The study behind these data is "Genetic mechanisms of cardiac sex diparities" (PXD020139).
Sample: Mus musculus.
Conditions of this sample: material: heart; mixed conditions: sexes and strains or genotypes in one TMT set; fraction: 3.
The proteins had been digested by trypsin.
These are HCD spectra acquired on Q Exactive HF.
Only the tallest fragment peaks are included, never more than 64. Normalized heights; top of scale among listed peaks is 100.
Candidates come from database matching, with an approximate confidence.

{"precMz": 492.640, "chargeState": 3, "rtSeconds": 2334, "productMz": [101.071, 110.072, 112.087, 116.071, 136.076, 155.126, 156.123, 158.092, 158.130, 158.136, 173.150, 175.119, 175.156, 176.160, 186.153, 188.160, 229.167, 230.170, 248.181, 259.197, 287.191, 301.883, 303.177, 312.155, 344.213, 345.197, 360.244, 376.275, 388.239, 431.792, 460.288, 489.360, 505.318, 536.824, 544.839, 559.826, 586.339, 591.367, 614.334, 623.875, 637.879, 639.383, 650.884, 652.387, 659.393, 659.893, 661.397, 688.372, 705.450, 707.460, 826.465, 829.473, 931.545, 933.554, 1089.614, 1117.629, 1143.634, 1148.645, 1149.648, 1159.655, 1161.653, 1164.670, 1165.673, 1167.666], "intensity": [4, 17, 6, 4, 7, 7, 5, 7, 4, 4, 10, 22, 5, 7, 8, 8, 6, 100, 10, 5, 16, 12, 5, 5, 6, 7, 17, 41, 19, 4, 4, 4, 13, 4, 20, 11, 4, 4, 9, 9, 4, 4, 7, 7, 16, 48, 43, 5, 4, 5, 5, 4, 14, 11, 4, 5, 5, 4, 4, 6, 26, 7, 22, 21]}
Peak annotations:
* 230.170 = cleaved tag
* 376.275 = y1
* 544.839 = y5++
* 388.239 = b2
* 360.244 = a2
* 287.191 = b1
* 505.318 = y2
* 614.334 = b4
* 259.197 = a1
* 431.792 = y3++
* 586.339 = a4
What it could be:
- (+229.16)-GTPEK(+229.16)EK(+229.16) (fairly confident, 95%)
Elemental formula: C57[13C]12H117N12[15N]3O19; Monoisotopic mass: 1474.8964 Da; Backbone bonds with an ion: 5 of 6; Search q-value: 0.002; Source protein: Sorbin and SH3 domain-containing protein 2 (Sorbs2, Q3UTJ2); Position in protein: 939-945; Species: Mus musculus; Measured neutral mass: 1474.898 Da; Stretches of unproven order: P3-E4